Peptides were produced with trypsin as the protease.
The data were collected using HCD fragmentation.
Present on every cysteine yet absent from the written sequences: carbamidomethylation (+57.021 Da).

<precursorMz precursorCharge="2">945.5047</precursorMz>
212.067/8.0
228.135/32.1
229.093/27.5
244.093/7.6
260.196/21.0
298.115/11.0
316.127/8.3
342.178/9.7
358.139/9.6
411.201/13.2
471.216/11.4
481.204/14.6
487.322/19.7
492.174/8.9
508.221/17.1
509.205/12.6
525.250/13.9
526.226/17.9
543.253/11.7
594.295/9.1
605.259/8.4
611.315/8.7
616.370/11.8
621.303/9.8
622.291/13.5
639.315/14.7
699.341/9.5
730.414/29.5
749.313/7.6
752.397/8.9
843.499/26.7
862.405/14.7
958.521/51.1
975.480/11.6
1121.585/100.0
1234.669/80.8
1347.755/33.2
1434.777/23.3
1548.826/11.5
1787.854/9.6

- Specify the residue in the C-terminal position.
  That is lysine (K).

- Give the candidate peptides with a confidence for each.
  LNNNSLLYDINENILK
Confidence: 99%

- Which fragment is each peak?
  228.135 is b2, 229.093 is int. NN, 244.093 is int. NE, 260.196 is y2, 298.115 is int. NNS-H2O, 316.127 is int. NNS, 342.178 is b3, 358.139 is int. NEN, 487.322 is y4, 526.226 is b5-NH3, 543.253 is b5, 616.370 is y5, 639.315 is b6-NH3, 730.414 is y6, 752.397 is b7-NH3, 843.499 is y7, 958.521 is y8, 1121.585 is y9, 1234.669 is y10, 1347.755 is y11, 1434.777 is y12, 1548.826 is y13

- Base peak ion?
  The peak at m/z 1121.585 is the ion y9, which here means the last 9 residues (YDINENILK), charge 1+.

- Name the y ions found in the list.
  y2, y4, y5, y6, y7, y8, y9, y10, y11, y12 and y13.